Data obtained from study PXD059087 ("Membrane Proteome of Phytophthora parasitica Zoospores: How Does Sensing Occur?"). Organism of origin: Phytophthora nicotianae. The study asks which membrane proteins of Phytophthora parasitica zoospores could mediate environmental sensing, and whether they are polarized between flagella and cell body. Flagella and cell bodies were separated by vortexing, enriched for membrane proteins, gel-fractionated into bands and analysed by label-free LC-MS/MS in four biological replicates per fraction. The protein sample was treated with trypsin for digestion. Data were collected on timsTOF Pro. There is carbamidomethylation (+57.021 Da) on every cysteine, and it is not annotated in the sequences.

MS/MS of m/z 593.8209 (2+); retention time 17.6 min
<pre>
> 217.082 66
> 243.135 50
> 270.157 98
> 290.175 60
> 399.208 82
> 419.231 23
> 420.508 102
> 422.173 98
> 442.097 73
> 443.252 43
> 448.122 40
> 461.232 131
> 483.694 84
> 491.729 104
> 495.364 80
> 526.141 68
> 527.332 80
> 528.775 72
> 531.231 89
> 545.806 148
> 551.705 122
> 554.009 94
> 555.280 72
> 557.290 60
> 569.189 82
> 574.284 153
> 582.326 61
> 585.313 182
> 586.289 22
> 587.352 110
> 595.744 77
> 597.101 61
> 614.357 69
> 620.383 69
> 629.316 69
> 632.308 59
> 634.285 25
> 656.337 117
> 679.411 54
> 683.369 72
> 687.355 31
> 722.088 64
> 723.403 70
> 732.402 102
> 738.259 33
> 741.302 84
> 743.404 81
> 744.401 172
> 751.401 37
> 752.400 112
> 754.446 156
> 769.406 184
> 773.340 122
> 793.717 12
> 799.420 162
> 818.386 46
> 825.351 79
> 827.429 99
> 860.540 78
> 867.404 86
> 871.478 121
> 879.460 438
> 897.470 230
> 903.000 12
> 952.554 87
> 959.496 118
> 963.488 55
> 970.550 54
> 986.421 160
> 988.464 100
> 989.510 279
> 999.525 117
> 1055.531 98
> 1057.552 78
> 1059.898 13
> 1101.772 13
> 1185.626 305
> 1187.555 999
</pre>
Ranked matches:
1. ESVKEPVQTGL: almost certain
PTMs: none
Error: +2.6 ppm
Backbone bonds with an ion: 7 of 10
Measured neutral mass: 1185.627 Da
Specificity: one end was not made by the enzyme
Identified fragments: b2 217.082, y3 290.175, b5-H2O 555.280, parent-NH3^2+ 585.313, y6 614.357, y7 743.404, b7-H2O 751.401, b7 769.406, y8 871.478, b8-H2O 879.460, b8 897.470, y9-H2O 952.554, y9 970.550, b10 1055.531